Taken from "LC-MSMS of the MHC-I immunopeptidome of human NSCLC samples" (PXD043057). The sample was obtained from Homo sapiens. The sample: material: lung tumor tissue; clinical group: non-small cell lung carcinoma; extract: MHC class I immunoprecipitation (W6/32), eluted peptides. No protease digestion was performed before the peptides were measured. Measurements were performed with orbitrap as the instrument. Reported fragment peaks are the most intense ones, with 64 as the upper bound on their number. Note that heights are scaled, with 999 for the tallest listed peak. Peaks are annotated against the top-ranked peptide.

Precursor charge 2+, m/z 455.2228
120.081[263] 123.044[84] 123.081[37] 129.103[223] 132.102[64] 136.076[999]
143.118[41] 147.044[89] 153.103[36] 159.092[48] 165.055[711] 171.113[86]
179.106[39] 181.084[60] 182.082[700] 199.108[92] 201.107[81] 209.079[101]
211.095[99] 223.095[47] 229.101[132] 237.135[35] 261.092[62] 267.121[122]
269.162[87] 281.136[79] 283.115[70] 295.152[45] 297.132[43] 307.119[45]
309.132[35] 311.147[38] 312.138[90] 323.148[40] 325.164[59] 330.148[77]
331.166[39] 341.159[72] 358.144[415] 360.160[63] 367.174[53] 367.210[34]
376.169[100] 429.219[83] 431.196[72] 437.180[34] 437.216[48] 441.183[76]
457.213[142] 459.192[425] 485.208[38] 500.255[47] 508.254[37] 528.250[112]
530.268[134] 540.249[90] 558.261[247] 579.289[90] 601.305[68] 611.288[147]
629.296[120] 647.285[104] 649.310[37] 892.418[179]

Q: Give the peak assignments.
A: 182.08 y1, 199.11 b2, 330.15 b3, 459.19 b4, 558.26 b5, 629.30 b6, 312.14 b3-H2O, 441.18 b4-H2O, 540.25 b5-H2O, 611.29 b6-H2O, 171.11 a2, 431.20 a4, 530.27 a5, 601.31 a6, 358.14 internal-PME, 360.16 internal-MEV, 457.21 internal-PMEV, 528.25 internal-PMEVA, 136.08 imm(Y)

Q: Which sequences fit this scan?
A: TPMEVAVY
Chance of being right: 0.99